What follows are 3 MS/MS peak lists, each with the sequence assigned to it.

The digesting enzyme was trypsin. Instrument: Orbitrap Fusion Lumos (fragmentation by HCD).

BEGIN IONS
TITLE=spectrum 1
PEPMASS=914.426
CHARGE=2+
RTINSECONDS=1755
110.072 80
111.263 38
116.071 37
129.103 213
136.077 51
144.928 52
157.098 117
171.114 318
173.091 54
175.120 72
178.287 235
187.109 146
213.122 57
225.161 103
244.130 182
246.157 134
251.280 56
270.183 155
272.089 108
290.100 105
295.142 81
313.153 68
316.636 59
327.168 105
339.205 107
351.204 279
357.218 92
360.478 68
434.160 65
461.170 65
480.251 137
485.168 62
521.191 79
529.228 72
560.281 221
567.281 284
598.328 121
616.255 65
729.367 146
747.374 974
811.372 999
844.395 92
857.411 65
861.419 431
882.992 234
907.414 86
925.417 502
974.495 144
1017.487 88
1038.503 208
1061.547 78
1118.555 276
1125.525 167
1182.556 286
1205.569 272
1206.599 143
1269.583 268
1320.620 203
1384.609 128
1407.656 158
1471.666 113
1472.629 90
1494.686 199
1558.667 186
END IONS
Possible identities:
  IGVSSDSGSINPM[+15.9949]SEGFK (very strong, 99%)
Modifications: oxidation on M13; Formula: C76H122N20O30S; Theoretical neutral mass: 1826.8356 Da
Fragment matches: y3 351.204; y4 480.251; y5 567.281; y7 811.372; y8 925.417; y9 1038.503; y10 1125.525; y11 1182.556; y12 1269.583; y13 1384.609; y14 1471.666; y15 1558.667; b2 171.114; b3 270.183; b4 357.218; b11 1017.487; y1-18 129.103; y7-64 747.374; y8-64 861.419; y8-18 907.414; y9-64 974.495; y11-64 1118.555; y13-64 1320.620; y14-64 1407.656; y15-64 1494.686; b4-18 339.205; int. GV 157.098; int. VS 187.109; int. GVS 244.130; int. SSD-18 272.089; int. SSD 290.100; int. PM[+15.9949]SE 461.170

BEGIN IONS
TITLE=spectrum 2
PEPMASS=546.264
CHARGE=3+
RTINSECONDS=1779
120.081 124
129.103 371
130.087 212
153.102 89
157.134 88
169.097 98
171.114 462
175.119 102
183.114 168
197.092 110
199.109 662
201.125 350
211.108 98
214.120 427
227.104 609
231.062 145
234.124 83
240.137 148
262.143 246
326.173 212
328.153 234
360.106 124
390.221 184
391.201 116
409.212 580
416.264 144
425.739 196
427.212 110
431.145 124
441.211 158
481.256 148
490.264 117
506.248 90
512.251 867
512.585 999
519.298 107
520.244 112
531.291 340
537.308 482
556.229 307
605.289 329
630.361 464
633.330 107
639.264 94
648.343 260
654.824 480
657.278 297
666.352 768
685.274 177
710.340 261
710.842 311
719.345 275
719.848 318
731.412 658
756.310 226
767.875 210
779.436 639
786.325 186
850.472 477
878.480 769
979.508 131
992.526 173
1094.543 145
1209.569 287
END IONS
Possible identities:
  TPEVDDEALEKFDK selected as M+1 (strong, 90%)
Modifications: none; Formula: C71H110N16O28; Theoretical neutral mass: 1634.7675 Da
Fragment matches: y2 262.143; y3 409.212; y4 537.308; y5 666.352; y6 779.436; y6^2 390.221; y7 850.472; y7^2 425.739; y8 979.508; y8^2 490.264; y9 1094.543; y10 1209.569; y10^2 605.289; y11^2 654.824; y12^2 719.345; y13^2 767.875; y13^3 512.251; b2 199.109; b3 328.153; b6 657.278; b7 786.325; y1-18 129.103; y1-17 130.087; y3-18 391.201; y4-18 519.298; y5-18 648.343; y8-18^2 481.256; y12-18^2 710.340; y12-17^2 710.842; b6-18 639.264; a2 171.114; int. PE 227.104; int. DD 231.062; int. PEV 326.173; int. DDE 360.106; int. DDEA 431.145; int. EKFD 520.244; int. PEVDD 556.229; int. PEVDDE 685.274; imm. F 120.081; y13^3 M+1 512.585; y12^2 M+1 719.848
Apparently also in the isolation window: VNFTVDQIR, charge 2, m/z 546.30; its peaks: y1 175.119; b2 214.120; y3 416.264; y4 531.291; y5 630.361; y6 731.412; y7 878.480; y8 992.526

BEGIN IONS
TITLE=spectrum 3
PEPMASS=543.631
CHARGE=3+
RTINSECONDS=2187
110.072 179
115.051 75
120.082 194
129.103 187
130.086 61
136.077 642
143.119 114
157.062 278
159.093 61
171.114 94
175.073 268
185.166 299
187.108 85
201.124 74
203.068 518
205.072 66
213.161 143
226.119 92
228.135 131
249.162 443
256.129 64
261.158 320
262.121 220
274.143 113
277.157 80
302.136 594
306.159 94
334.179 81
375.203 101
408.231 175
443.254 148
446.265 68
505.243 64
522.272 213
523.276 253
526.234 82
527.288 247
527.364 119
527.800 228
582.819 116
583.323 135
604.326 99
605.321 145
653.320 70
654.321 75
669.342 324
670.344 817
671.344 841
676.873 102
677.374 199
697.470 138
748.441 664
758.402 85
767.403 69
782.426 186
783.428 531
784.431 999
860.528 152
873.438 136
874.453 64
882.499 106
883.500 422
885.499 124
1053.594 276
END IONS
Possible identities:
  LYGLEPAHPLLYSR (strong, 90%)
Modifications: none; Formula: C77H117N19O20; Theoretical neutral mass: 1627.8722 Da
Fragment matches: y6 748.441; y7 885.499; y7^2 443.254; y9 1053.594; y12^2 676.873; y13^2 758.402; b2 277.157; b3 334.179; y10-18^2 582.819; a2 249.162; int. PAH 306.159; imm. H 110.072; imm. Y 136.077; y10-18^2 M+1 583.323